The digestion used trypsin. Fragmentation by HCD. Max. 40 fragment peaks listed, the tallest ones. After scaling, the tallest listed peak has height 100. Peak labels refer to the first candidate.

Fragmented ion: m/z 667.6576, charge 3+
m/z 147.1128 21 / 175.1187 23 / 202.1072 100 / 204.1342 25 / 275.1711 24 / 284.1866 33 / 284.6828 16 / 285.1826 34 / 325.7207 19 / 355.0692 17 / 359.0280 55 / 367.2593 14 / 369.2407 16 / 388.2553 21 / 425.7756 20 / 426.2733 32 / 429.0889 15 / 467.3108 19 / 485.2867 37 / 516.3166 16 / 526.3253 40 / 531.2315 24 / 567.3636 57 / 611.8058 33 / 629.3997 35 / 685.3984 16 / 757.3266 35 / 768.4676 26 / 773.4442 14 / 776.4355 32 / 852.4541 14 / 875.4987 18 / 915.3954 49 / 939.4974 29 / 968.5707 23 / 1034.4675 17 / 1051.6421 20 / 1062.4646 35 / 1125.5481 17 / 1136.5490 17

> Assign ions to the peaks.
147.1128 y1 | 204.1342 y2 | 275.1711 y3 | 388.2553 y4 | 426.2733 int. LQLA | 516.3166 y5 | 531.2315 b4 | 629.3997 y6 | 757.3266 b6 | 776.4355 y7 | 875.4987 y8-CH4SO | 915.3954 b8 | 939.4974 y8 | 1034.4675 a9 | 1062.4646 b9

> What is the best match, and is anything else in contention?
C[Carbamidomethyl]VRDPETGFYM[Oxidation]LQLAGK
Certainty: firm

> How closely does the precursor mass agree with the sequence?
Calc. m/z 667.6571, error +0.7 ppm.

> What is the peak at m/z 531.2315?
m/z 531.2315 represents b4, namely the first 4 residues (CVRD), charge 1+.

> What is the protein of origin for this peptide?
Epiplakin (Eppk1, Q8R0W0), residues 2412 to 2428.

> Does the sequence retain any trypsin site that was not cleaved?
1, namely after R3.